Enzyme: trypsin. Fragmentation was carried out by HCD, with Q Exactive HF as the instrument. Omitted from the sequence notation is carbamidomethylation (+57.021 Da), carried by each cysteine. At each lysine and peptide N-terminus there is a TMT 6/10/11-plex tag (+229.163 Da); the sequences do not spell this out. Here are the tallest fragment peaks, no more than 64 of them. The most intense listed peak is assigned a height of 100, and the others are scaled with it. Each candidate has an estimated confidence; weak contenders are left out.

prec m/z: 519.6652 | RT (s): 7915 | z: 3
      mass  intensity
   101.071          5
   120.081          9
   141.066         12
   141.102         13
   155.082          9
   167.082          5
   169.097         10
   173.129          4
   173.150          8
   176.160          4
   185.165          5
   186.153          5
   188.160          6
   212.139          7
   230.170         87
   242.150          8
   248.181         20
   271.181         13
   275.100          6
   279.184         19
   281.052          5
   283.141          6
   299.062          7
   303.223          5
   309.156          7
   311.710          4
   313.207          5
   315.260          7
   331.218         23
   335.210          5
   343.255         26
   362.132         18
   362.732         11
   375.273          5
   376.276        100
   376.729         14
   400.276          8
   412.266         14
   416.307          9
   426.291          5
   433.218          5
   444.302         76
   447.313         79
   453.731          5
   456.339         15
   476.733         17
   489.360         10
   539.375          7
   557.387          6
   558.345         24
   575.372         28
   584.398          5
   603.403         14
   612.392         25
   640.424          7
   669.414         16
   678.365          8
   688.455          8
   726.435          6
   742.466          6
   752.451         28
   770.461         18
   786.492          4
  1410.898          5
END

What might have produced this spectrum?
TLPAGTVLQAK (almost certain)

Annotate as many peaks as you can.
376.276 (y1), 447.313 (y2), 575.372 (y3), 688.455 (y4), 331.218 (b1), 444.302 (b2), 612.392 (b4), 669.414 (b5), 770.461 (b6), 558.345 (y3-NH3), 426.291 (b2-H2O), 752.451 (b6-H2O), 303.223 (a1), 416.307 (a2), 584.398 (a4), 742.466 (a6), 141.102 (int PA-CO), 169.097 (int PA), 242.150 (int LQ), 101.071 (Q immonium), 230.170 (tag ion)

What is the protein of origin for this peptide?
Carbamoyl phosphate synthase arginine-specific large chain (EHUX00137_LOCUS19680, A0A7S3WED0), residues 932 to 942 (other genes whose proteins hold it: 1).

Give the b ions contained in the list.
b1, b2, b4, b5 and b6.

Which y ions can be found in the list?
y1, y2, y3 and y4.